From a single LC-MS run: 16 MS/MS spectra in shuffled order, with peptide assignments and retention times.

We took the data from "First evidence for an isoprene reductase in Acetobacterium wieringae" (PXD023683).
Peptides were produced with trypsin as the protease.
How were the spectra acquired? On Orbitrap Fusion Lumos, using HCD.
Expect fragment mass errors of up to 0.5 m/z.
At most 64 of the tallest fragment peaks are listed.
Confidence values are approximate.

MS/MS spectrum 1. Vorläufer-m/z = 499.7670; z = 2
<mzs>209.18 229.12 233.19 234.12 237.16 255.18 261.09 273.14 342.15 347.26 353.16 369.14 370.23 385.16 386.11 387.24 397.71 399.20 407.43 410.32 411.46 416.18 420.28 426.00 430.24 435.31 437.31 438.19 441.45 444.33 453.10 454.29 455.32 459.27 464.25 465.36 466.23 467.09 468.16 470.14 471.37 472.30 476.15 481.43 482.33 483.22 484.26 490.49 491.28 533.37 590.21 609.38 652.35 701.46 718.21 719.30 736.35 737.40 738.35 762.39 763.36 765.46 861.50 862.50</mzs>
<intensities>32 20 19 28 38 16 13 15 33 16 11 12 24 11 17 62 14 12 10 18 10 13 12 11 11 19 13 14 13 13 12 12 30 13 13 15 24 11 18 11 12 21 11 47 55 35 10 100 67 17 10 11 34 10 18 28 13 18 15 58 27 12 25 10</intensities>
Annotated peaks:
y2+ +SK: 234.12
y3+ +L: 347.26
y5+ +AD: 533.37
y7+ +TQ: 762.39
y8+ +V: 861.50
b2+ +HV: 237.16
b4+ +TQ: 466.23
b6+ +AD: 652.35
b7+ +L: 765.46
a2+: 209.18
precursor-H2O++: 490.49
y7+ M+1: 763.36
y8+ M+1: 862.50
Plausible peptides:
  HVTQADLSK (95%)
RT: 21.5 min

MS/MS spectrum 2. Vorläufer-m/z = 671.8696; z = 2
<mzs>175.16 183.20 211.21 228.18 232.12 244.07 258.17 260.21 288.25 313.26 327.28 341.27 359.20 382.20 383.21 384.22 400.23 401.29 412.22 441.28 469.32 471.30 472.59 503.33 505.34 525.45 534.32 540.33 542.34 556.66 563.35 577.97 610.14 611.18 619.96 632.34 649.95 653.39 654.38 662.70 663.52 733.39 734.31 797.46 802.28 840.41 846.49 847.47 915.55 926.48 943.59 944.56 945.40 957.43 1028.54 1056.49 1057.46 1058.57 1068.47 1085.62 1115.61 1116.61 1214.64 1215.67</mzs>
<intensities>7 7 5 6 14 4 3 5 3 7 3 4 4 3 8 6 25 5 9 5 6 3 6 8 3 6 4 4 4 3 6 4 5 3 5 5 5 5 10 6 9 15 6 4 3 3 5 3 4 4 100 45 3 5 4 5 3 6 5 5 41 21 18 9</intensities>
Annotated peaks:
y1+ +R: 175.16
y2+ +L: 288.25
y4+ +TN: 503.33
y5+ +E: 632.34
y6+ +T: 733.39
y7+ +I: 846.49
y8+ +P: 943.59
y9+ +D: 1058.57
y10+ +G: 1115.61
y11+ +V: 1214.64
b2+ +KV: 228.18
b4+ +GD: 400.23
b8+: 840.41
y8-NH3+: 926.48
b2-NH3+: 211.21
b4-H2O+: 382.20
b4-NH3+: 383.21
a5+: 469.32
b8-NH3++ or b8-H2O++: 412.22
b4+ M+1: 401.29
y6+ M+1: 734.31
y7+ M+1: 847.47
y8+ M+1: 944.56
y10+ M+1: 1116.61
y11+ M+1: 1215.67
Plausible peptides:
  KVGDPITETNLR (99%)
RT: 27.8 min

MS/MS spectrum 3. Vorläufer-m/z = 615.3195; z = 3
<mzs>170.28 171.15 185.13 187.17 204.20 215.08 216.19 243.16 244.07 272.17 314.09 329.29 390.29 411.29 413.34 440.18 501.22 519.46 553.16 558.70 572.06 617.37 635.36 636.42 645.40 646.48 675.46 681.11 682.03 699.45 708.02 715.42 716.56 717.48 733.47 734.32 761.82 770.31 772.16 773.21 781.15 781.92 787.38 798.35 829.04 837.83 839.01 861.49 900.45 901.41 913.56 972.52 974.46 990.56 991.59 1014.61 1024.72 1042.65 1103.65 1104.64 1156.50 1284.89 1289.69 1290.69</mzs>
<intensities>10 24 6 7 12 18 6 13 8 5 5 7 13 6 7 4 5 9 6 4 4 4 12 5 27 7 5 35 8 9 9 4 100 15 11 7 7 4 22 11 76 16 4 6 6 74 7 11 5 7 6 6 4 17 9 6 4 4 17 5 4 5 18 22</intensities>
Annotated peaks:
y2+ +GK: 204.20
y3+ +W: 390.29
y4+ +E: 519.46
y6+ +VD: 733.47
y7+ +K: 861.49
y8+ +E: 990.56
y9+ +I: 1103.65
y11+ +GE: 1289.69
y11++: 645.40
y12++ +A: 681.11
y13++ +A: 716.56
y14++ +E: 781.15
y15++ +I: 837.83
b2+ +AV: 171.15
b4+ +IE: 413.34
y2-NH3+: 187.17
y4-H2O+: 501.22
y6-H2O+: 715.42
y8-H2O+: 972.52
y14-H2O++: 772.16
y8+ M+1: 991.59
y9+ M+1: 1104.64
Plausible peptides:
  AVIEAAGEIEKVDEWGK (99%)
RT: 34.2 min

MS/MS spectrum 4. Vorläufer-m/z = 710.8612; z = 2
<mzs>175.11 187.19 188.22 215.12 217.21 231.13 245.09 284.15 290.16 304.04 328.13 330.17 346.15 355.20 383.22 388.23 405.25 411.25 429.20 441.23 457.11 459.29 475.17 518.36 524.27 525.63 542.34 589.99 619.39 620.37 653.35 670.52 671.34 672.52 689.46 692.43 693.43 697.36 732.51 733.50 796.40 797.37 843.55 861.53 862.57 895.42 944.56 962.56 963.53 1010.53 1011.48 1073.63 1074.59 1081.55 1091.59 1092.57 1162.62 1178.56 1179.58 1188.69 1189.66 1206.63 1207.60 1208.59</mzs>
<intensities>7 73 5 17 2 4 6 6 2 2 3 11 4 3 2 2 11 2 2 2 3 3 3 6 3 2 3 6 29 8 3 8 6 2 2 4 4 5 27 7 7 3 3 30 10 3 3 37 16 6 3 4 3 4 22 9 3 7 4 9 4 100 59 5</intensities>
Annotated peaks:
y1+ +R: 175.11
y3+ +TE: 405.25
y4+ +I: 518.36
y5+ +T: 619.39
y6+ +I: 732.51
y7+ +E: 861.53
y8+ +T: 962.56
y9+ +E: 1091.59
y10+ +D: 1206.63
b2+ +TI: 215.12
b3+ +D: 330.17
b4+ +E: 459.29
b6+ +TE: 689.46
y3-NH3+: 388.23
y7-H2O+: 843.55
y8-H2O+: 944.56
y9-H2O+: 1073.63
y10-H2O+: 1188.69
b4-H2O+: 441.23
b5-H2O+: 542.34
a2+: 187.19
y5+ M+1: 620.37
y6+ M+1: 733.50
y7+ M+1: 862.57
y8+ M+1: 963.53
y9+ M+1: 1092.57
y10+ M+1: 1207.60
Plausible peptides:
  TIDETEITITER (99%)
RT: 31.0 min

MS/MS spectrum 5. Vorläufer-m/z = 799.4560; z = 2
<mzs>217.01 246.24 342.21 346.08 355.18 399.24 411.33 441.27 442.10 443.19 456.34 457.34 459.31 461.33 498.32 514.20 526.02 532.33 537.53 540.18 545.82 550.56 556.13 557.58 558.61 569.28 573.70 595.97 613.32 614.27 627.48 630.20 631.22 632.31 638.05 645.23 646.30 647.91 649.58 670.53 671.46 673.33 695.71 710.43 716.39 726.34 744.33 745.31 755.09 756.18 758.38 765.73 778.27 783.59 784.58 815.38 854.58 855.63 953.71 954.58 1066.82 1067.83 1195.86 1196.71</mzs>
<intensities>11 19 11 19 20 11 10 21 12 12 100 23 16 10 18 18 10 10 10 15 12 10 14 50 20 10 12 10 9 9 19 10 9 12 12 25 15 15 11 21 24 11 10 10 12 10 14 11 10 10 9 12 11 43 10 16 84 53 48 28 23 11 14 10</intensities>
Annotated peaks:
y2+ +VK: 246.24
y4+ +PI: 456.34
y5+ +T: 557.58
y6+ +L: 670.53
y7+ +L: 783.59
y8+ +A: 854.58
y9+ +V: 953.71
y10+ +L: 1066.82
y11+ +E: 1195.86
b5+: 532.33
b6+ +L: 645.23
b7+ +V: 744.33
b8+ +A: 815.38
b5-H2O+: 514.20
b7-H2O+: 726.34
a7+: 716.39
y4+ M+1: 457.34
y5+ M+1: 558.61
y7+ M+1: 784.58
y8+ M+1: 855.63
y9+ M+1: 954.58
y10+ M+1: 1067.83
y11+ M+1: 1196.71
Plausible peptides:
  ADSEELVALLTPIVK (99%)
RT: 43.5 min

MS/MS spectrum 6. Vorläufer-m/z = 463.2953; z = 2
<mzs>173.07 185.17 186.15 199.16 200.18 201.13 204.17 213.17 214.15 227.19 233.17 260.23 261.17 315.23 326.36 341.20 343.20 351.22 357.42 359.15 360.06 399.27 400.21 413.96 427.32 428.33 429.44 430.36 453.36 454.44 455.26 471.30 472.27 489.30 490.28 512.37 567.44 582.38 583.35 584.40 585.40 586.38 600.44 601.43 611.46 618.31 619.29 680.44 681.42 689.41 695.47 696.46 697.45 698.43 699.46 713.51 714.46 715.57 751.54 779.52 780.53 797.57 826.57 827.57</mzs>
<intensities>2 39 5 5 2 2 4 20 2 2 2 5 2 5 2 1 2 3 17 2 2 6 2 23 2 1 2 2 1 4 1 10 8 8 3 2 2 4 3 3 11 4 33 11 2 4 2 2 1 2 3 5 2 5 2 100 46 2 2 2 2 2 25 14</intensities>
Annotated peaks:
y3+ +PAK: 315.23
y4+ +R: 471.30
y5+ +E: 600.44
y6+ +I: 713.51
y6++: 357.42
y7+ +L: 826.57
y7++: 413.96
b2+ +VL: 213.17
b5+ +IER: 611.46
b7+ +PA: 779.52
y5-H2O+: 582.38
y6-H2O+: 695.47
y6-NH3+: 696.46
a2+: 185.17
a7+: 751.54
y5+ M+1: 601.43
y6-NH3+ M+1: 697.45
y6+ M+1: 714.46
y7+ M+1: 827.57
Plausible peptides:
  VLIERPAK (90%)
  VLLSVAPAR (5%)
The evidence is split between these peptides.
RT: 24.5 min

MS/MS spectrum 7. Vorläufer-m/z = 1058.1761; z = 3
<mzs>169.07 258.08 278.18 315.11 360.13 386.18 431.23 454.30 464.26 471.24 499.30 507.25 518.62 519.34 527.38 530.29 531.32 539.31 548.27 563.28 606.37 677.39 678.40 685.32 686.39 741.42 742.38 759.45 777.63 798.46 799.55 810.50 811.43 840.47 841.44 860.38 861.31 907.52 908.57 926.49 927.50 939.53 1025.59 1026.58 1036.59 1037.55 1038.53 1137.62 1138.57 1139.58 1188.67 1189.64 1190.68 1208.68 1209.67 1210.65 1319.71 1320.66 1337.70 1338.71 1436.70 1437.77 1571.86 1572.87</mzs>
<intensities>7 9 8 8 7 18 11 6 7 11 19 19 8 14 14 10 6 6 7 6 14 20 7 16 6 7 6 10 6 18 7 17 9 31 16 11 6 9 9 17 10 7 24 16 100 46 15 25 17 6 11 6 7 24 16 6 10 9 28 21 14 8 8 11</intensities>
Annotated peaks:
y2+ +MK: 278.18
y4+ +ND: 507.25
y5+ +V: 606.37
y6+ +A: 677.39
y7+ +Y: 840.47
y8+ +V: 939.53
y9+ +P: 1036.59
y10+ +T: 1137.62
y11+ +A: 1208.68
y12+ +E: 1337.70
y13+ +V: 1436.70
y16++ +ETF: 907.52
b3+ +AGE: 258.08
b4+ +Q: 386.18
b5+ +I: 499.30
b7+ +GE: 685.32
b8+ +L: 798.46
b9+ +Q: 926.49
b10+ +V: 1025.59
b11+ +Y: 1188.67
y11-H2O+: 1190.68
y12-H2O+: 1319.71
b6-NH3+: 539.31
b9-H2O+: 908.57
y6+ M+1: 678.40
b7+ M+1: 686.39
b8+ M+1: 799.55
y7+ M+1: 841.44
b9+ M+1: 927.50
b10+ M+1: 1026.58
y9+ M+1: 1037.55
y10+ M+1: 1138.57
b11+ M+1: 1189.64
y11+ M+1: 1209.67
y12+ M+1: 1338.71
y13+ M+1: 1437.77
Plausible peptides:
  AGEQIGELQVYNGETFVEATPVYAVNDMK (99%)
RT: 39.6 min

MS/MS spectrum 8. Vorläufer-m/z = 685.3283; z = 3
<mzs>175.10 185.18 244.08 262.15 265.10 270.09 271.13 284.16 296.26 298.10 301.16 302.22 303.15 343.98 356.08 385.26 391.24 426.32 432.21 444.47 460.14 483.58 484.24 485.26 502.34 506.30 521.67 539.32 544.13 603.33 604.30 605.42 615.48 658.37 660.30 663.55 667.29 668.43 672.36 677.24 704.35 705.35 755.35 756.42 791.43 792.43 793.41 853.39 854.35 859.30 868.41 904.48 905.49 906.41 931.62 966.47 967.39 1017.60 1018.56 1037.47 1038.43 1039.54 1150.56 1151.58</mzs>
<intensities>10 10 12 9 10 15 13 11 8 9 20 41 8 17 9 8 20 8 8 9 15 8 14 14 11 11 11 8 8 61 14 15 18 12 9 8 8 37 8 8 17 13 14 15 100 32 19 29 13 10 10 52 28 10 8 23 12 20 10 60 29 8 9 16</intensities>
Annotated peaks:
y1+ +R: 175.10
y2+ +S: 262.15
y3+ +E: 391.24
y4+ +D: 506.30
y5+ +P: 603.33
y5++: 302.22
y6+ +T: 704.35
y7+ +S: 791.43
y8+ +I: 904.48
y9+ +I: 1017.60
b7+: 853.39
b8+ +L: 966.47
b9+ +A: 1037.47
b10+ +I: 1150.56
b17-H2O++: 931.62
a2+: 265.10
y5+ M+1: 604.30
y7+ M+1: 792.43
b7+ M+1: 854.35
y8+ M+1: 905.49
b8+ M+1: 967.39
y9+ M+1: 1018.56
b9+ M+1: 1038.43
Plausible peptides:
  YEQDPYGLAIISTPDESR (99%)
RT: 36.5 min

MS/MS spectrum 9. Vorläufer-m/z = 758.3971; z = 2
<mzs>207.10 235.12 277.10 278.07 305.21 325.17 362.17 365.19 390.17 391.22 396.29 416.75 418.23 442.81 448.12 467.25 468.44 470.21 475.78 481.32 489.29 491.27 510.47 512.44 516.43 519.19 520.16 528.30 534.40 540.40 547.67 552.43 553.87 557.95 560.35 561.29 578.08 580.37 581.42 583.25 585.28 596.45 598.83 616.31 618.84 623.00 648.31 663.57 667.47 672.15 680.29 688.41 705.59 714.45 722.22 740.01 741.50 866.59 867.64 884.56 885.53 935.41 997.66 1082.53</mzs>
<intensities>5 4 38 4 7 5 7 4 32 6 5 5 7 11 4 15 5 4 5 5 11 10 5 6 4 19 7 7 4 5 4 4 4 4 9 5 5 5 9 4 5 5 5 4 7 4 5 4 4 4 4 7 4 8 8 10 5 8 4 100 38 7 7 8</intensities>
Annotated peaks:
y3+ +GTK: 305.21
y4+ +I: 418.23
y5+ +A: 489.29
y6+ +A: 560.35
y7+ +Q: 688.41
y9+ +PV: 884.56
y9++: 442.81
y10+ +I: 997.66
b3+ +[-17.0265]-QMF: 390.17
b4+ +E: 519.19
y9-H2O+: 866.59
a3+: 362.17
a4+: 491.27
b3+ M+1: 391.22
b4+ M+1: 520.16
y9-H2O+ M+1: 867.64
y9+ M+1: 885.53
Plausible peptides:
  [-17.0265]-QMFEIPVQAAIGTK (99%)
RT: 42.8 min

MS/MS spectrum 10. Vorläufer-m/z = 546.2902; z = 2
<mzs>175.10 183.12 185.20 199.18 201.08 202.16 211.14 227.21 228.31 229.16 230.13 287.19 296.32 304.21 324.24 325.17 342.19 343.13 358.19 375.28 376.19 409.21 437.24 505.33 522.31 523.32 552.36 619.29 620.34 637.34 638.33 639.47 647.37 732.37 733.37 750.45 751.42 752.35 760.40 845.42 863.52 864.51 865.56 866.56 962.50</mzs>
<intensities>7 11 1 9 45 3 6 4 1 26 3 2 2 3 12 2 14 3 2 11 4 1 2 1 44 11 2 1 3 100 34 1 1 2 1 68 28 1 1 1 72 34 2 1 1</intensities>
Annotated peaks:
y1+ +R: 175.10
y2+ +E: 304.21
y3+ +A: 375.28
y4+ +F: 522.31
y5+ +D: 637.34
y6+ +L: 750.45
y7+ +L: 863.52
b2+ +EV: 229.16
b3+ +L: 342.19
y3-NH3+: 358.19
y5-NH3+: 620.34
b2-H2O+: 211.14
b3-H2O+: 324.24
a2+: 201.08
y3+ M+1: 376.19
y4+ M+1: 523.32
y5+ M+1: 638.33
y6+ M+1: 751.42
y7+ M+1: 864.51
Plausible peptides:
  EVLLDFAER (99%)
RT: 35.9 min

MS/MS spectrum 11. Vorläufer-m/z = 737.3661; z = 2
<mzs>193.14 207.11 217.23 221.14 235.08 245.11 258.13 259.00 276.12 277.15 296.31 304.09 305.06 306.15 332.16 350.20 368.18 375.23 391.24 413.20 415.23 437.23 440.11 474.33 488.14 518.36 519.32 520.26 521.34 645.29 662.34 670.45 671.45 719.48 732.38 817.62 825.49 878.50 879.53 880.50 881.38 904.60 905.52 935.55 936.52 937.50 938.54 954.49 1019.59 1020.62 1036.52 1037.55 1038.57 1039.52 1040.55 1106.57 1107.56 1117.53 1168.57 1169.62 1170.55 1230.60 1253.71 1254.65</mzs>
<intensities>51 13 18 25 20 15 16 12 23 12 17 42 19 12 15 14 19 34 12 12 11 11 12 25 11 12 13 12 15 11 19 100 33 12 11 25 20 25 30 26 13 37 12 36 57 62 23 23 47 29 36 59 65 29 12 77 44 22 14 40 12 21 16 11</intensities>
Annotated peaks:
y2+ +EK: 276.12
y3+ +V: 375.23
y4+ +V: 474.33
y6+ +PV: 670.45
y7+ +F: 817.62
y8+ +S: 904.60
y9+ +D: 1019.59
y10+ +S: 1106.57
y11+ +F: 1253.71
b2+ +GY: 221.14
b3+ +F: 368.18
y2-H2O+: 258.13
b3-H2O+: 350.20
b4-H2O+: 437.23
a2+: 193.14
y6+ M+1: 671.45
y8+ M+1: 905.52
y9+ M+1: 1020.62
y10+ M+1: 1107.56
y11+ M+1: 1254.65
Plausible peptides:
  GYFSDSFPVVVEK (99%)
RT: 36.9 min

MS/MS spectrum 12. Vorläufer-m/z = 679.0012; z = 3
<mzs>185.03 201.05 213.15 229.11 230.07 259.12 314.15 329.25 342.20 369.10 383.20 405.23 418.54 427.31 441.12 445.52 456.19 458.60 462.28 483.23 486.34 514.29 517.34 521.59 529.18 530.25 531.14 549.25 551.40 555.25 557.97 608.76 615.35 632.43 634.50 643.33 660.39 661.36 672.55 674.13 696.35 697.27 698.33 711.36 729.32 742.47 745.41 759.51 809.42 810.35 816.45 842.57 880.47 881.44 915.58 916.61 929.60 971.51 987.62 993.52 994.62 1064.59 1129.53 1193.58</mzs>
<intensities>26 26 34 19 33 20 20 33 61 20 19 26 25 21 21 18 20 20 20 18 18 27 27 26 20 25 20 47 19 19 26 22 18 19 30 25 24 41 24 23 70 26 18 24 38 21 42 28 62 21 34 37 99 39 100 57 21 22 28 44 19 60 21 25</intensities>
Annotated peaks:
y4+: 462.28
y5+ +S: 549.25
y6+ +M[+15.9949]: 696.35
y7+ +L: 809.42
y7++: 405.23
y8+ +A: 880.47
y9+ +I: 993.52
y10+ +A: 1064.59
y11+ +E: 1193.58
b2+ +ND: 230.07
b3+ +V: 329.25
b5+ +AE: 529.18
b7+ +SL: 729.32
b8+ +I: 842.57
b9+ +E: 971.51
b9++: 486.34
b4-NH3+: 383.20
b7-H2O+: 711.36
b13-H2O++: 661.36
y6+ M+1: 697.27
y7+ M+1: 810.35
y8+ M+1: 881.44
y9+ M+1: 994.62
Plausible peptides:
  NDVAESLIEAIALM[+15.9949]SEADK (99%)
RT: 44.8 min

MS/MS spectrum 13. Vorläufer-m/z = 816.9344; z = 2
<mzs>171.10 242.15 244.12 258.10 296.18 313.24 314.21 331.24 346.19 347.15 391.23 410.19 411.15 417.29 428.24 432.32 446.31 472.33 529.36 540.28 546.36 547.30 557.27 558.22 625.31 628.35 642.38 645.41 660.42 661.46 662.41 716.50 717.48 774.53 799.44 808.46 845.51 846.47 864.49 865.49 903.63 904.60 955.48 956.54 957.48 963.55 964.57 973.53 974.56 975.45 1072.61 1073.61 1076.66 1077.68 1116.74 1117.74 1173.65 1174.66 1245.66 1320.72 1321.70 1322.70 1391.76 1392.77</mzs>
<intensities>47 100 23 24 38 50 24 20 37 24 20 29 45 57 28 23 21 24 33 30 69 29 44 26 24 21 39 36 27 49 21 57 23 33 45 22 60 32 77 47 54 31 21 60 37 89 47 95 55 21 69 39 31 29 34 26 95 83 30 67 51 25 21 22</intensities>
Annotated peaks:
y3+ +AQK: 346.19
y4+ +A: 417.29
y5+ +E: 546.36
y6+ +V: 645.41
y7+ +A: 716.50
y8+ +E: 845.51
y9+ +Q: 973.53
y10+ +V: 1072.61
y11+ +T: 1173.65
y12+ +F: 1320.72
y13+ +A: 1391.76
b2+ +GI: 171.10
b3+ +A: 242.15
b4+ +A: 313.24
b7+ +FTV: 660.42
y2-NH3+: 258.10
y6-NH3+: 628.35
y9-H2O+: 955.48
b7-H2O+: 642.38
a5+: 432.32
y5+ M+1: 547.30
y7+ M+1: 717.48
y8+ M+1: 846.47
y9+ M+1: 974.56
y10+ M+1: 1073.61
y11+ M+1: 1174.66
y12+ M+1: 1321.70
y13+ M+1: 1392.77
Plausible peptides:
  GIAAFTVQEAVEAAQK (99%)
RT: 37.3 min

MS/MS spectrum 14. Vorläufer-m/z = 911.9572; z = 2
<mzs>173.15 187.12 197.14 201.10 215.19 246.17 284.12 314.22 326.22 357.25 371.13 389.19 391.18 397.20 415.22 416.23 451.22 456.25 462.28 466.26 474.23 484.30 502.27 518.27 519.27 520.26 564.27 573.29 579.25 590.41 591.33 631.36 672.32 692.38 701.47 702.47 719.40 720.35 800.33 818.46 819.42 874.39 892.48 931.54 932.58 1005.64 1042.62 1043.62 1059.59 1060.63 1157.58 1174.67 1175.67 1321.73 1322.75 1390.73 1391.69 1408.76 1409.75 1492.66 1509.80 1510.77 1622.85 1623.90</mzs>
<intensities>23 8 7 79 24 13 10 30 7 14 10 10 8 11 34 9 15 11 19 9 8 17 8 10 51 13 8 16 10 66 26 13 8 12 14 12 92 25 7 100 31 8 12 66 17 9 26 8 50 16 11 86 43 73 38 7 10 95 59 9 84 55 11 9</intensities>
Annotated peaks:
y2+ +VK: 246.17
y4+ +SE: 462.28
y5+ +G: 519.27
y6+ +A: 590.41
y7+ +E: 719.40
y8+ +V: 818.46
y9+ +L: 931.54
y9++: 466.26
y10+ +Q: 1059.59
y11+ +D: 1174.67
y12+ +F: 1321.73
y13+ +S: 1408.76
y14+ +T: 1509.80
y15+ +I: 1622.85
b2+ +AE: 201.10
b3+ +I: 314.22
b4+ +T: 415.22
b8+: 892.48
b9+ +L: 1005.64
y3-H2O+: 357.25
y6-NH3+: 573.29
y7-H2O+: 701.47
y8-H2O+: 800.33
y10-NH3+: 1042.62
y11-NH3+: 1157.58
y13-H2O+: 1390.73
y13-NH3+: 1391.69
y14-NH3+: 1492.66
b4-H2O+: 397.20
b5-H2O+: 484.30
b6-H2O+: 631.36
b8-H2O+: 874.39
a2+: 173.15
a5+: 474.23
b4+ M+1: 416.23
y5+ M+1: 520.26
y6+ M+1: 591.33
y7+ M+1: 720.35
y8+ M+1: 819.42
y9+ M+1: 932.58
y10-NH3+ M+1: 1043.62
y10+ M+1: 1060.63
y11+ M+1: 1175.67
y12+ M+1: 1322.75
y13+ M+1: 1409.75
y14+ M+1: 1510.77
y15+ M+1: 1623.90
Plausible peptides:
  AEITSFDQLVEAGSEVK (99%)
RT: 37.9 min

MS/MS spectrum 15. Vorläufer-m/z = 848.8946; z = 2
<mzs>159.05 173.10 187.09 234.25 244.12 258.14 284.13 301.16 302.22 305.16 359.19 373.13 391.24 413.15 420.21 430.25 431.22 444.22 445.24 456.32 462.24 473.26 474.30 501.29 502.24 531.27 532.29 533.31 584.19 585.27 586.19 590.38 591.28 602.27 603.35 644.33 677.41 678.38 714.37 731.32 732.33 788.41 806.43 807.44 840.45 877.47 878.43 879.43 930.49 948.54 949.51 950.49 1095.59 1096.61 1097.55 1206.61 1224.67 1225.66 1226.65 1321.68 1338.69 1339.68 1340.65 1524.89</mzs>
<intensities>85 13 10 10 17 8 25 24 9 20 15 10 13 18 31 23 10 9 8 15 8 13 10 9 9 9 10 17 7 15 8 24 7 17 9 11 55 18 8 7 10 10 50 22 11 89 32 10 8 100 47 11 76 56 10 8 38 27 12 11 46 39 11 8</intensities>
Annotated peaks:
y2+ +SK: 234.25
y3+ +A: 305.16
y4+ +D: 420.21
y5+ +L: 533.31
y6+ +G: 590.38
y7+ +S: 677.41
y8+ +E: 806.43
y9+ +A: 877.47
y10+ +A: 948.54
y11+ +F: 1095.59
y12+ +E: 1224.67
y13+ +N: 1338.69
b2+ +TA: 173.10
b3+ +W: 359.19
b4+ +N: 473.26
b5+ +E: 602.27
y8-H2O+: 788.41
y9-H2O++: 430.25
y10-H2O+: 930.49
y12-H2O+: 1206.61
y13-NH3+: 1321.68
b4-NH3+: 456.32
b5-H2O+: 584.19
b5-NH3+: 585.27
b6-H2O+: 731.32
b6-NH3+: 732.33
immonium W: 159.05
y6+ M+1: 591.28
b5+ M+1: 603.35
y7+ M+1: 678.38
y8+ M+1: 807.44
y9+ M+1: 878.43
y10+ M+1: 949.51
y11+ M+1: 1096.61
y12+ M+1: 1225.66
y13+ M+1: 1339.68
Plausible peptides:
  TAWNEFAAESGLDASK (99%)
RT: 35.1 min

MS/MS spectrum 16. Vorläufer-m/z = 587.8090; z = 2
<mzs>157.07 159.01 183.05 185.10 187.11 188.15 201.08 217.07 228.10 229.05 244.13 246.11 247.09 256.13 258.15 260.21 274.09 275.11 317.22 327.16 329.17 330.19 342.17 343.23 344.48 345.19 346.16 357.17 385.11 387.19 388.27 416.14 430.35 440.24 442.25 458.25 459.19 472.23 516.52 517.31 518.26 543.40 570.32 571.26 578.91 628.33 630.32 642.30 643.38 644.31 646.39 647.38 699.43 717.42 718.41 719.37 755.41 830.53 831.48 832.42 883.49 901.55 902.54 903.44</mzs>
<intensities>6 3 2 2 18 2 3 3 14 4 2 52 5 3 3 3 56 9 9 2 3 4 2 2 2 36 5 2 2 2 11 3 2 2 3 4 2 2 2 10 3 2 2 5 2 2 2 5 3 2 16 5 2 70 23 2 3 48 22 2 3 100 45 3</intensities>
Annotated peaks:
y2+ +LK: 260.21
y4+ +AG: 388.27
y5+ +E: 517.31
y6+ +E: 646.39
y7+ +A: 717.42
y8+ +I: 830.53
y9+ +A: 901.55
b2+ +SW: 274.09
b3+ +A: 345.19
b4+ +I: 458.25
y6-H2O+: 628.33
y7-H2O+: 699.43
y9-H2O+: 883.49
b2-H2O+: 256.13
b3-H2O+: 327.16
b4-H2O+: 440.24
a2+: 246.11
a4+: 430.35
a6+: 630.32
y3+ or a3+: 317.22
y5+ M+1: 518.26
y6+ M+1: 647.38
y7+ M+1: 718.41
y8+ M+1: 831.48
y9+ M+1: 902.54
Plausible peptides:
  SWAIAEEAGLK (99%)
RT: 34.2 min